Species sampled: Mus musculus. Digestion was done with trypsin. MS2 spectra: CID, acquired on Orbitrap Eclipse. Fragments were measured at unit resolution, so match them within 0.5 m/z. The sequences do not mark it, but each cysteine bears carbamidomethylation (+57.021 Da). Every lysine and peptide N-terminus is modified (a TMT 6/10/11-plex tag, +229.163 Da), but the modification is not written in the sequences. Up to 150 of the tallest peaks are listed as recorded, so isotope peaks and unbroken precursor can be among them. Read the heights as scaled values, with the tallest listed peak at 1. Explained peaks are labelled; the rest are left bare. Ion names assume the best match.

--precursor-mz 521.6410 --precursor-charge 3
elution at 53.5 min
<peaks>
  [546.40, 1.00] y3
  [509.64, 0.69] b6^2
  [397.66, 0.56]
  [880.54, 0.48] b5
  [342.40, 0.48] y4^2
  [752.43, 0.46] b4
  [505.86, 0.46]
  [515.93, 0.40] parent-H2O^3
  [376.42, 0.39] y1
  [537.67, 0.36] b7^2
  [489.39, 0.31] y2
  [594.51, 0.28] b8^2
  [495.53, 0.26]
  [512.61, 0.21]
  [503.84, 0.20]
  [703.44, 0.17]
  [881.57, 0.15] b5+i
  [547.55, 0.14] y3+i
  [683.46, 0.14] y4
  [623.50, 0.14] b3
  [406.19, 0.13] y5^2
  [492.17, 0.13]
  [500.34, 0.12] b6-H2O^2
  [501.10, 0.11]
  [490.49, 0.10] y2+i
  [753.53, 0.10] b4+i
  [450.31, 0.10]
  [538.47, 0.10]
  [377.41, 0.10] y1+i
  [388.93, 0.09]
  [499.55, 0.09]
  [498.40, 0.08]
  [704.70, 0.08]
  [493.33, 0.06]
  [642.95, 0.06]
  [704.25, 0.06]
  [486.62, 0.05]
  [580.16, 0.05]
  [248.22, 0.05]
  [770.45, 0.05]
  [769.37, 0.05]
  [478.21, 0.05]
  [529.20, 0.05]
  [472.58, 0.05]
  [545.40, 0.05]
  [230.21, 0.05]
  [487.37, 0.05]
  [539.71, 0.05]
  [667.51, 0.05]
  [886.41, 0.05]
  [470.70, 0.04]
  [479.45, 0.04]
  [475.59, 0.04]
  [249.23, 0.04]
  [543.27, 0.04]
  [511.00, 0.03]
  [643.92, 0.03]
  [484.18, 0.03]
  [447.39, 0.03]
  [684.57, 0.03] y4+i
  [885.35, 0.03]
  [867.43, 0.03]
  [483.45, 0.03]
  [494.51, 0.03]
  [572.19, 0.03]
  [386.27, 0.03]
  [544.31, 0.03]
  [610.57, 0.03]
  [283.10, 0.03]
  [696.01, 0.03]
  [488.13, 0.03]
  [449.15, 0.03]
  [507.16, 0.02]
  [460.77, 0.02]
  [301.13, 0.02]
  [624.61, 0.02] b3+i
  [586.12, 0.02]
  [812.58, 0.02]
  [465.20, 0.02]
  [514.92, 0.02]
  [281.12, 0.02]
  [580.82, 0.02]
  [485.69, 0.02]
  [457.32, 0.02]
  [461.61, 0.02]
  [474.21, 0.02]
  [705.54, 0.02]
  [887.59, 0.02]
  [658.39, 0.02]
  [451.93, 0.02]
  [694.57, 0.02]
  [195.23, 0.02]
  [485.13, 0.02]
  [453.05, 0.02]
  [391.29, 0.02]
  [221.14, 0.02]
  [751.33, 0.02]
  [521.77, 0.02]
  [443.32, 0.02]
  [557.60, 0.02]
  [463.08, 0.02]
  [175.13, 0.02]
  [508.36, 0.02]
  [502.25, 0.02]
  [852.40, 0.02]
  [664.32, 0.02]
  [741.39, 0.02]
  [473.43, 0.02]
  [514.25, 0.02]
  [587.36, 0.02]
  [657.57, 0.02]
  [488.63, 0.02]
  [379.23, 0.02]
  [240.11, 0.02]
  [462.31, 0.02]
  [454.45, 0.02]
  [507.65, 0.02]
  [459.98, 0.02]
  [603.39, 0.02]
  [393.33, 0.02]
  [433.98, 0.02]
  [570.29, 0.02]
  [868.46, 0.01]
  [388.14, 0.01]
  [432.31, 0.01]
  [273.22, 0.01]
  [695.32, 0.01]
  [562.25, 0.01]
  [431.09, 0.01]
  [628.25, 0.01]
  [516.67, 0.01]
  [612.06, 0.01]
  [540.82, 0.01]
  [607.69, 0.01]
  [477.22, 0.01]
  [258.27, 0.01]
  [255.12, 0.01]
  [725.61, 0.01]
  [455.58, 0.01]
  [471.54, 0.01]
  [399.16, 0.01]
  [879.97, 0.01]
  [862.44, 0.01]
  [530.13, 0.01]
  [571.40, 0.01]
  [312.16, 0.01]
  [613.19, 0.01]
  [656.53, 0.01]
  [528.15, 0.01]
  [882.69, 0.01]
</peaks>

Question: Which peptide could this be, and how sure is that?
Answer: FFVEQHGLK
Posterior probability: 0.99

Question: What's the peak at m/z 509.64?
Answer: Ion: b6^2. m/z: 509.64. Corresponds to the first 6 residues (FFVEQH), charge 2+.

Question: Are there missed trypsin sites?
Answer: Zero.

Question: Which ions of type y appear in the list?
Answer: y1, y2, y3, y4 and y5.